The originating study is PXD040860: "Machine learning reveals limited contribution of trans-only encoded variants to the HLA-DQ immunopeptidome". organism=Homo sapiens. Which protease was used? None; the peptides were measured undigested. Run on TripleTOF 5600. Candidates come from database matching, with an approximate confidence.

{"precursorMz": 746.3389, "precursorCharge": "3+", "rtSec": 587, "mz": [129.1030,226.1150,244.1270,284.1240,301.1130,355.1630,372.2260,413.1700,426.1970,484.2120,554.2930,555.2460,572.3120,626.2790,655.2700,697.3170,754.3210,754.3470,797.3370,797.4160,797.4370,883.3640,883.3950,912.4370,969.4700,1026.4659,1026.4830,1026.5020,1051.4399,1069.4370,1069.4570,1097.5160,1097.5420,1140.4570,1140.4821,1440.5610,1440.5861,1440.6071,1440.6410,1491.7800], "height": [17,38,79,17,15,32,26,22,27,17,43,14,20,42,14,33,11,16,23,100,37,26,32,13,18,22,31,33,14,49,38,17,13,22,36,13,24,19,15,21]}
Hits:
  APGEEAAAGEEGAAGGDPQEAKPQ | 98%
Backbone bonds with an ion: 17 of 23
Neutral mass: 2235.995 Da
Order not fixed by the main ion series: A1-G3, E11-G12, P18-Q19, E20-A21, P23-Q24
Fragment ions:
797.42,y7
244.13,y2
1069.44,b12
554.29,y5-H2O
626.28,b7
226.12,b3
1140.48,b13
697.32,b8
355.16,b4
1026.48,y10
426.20,internal PQEA
883.36,b10
372.23,y3
1440.59,b17
413.17,internal PGEE
572.31,y5
969.47,y9
484.21,b5
284.12,internal PGE
1097.52,y11
754.35,b9
301.11,internal AGGD
555.25,b6
1051.44,b12-H2O
912.44,y8